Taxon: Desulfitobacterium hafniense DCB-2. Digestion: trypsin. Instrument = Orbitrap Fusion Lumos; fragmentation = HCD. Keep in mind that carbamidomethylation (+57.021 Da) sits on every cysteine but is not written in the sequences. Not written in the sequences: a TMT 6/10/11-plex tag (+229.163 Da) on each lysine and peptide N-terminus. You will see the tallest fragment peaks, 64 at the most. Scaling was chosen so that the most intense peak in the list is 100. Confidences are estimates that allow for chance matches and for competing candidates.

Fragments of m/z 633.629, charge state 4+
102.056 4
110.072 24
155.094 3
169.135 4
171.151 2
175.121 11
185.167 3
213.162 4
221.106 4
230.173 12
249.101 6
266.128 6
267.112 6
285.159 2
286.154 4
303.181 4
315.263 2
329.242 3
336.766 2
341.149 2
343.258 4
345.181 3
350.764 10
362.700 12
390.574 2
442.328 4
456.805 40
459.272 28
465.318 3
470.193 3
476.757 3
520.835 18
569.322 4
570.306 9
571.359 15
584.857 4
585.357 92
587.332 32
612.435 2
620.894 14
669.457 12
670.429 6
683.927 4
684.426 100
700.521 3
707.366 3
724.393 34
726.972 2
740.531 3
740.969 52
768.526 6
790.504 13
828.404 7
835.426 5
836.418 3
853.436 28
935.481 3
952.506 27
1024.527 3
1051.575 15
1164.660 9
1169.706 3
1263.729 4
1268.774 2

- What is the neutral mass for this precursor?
  The neutral mass is 2530.487 Da, from (m/z − 1.00728) × 4.

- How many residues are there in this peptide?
  18 residues in total.

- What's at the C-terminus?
  Arginine, symbol R.

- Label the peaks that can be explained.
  [(175.121, "y_1"), (303.181, "y_2"), (459.272, "y_4"), (587.332, "y_5"), (724.393, "y_6"), (362.700, "y_6++"), (853.436, "y_7"), (952.506, "y_8"), (476.757, "y_8++"), (1051.575, "y_9"), (1164.660, "y_10"), (1263.729, "y_11"), (343.258, "b_1"), (700.521, "b_2"), (350.764, "b_2++"), (456.805, "b_4++"), (520.835, "b_5++"), (1169.706, "b_6"), (585.357, "b_6++"), (1268.774, "b_7"), (684.426, "b_8++"), (740.969, "b_9++"), (790.504, "b_10++"), (286.154, "y_2-NH3"), (570.306, "y_5-NH3"), (707.366, "y_6-NH3"), (835.426, "y_7-H2O"), (836.418, "y_7-NH3"), (935.481, "y_8-NH3"), (315.263, "a_1"), (185.167, "VL-CO internal"), (213.162, "VL internal"), (249.101, "EH-H2O internal"), (266.128, "HQ internal"), (267.112, "EH internal"), (285.159, "QGV internal"), (341.149, "PDQ internal"), (470.193, "PDQE internal"), (102.056, "Imm-E"), (110.072, "Imm-H"), (230.173, "cleaved tag")]

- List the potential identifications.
  IKPDQEVVLVVEHQGVQR (very strong)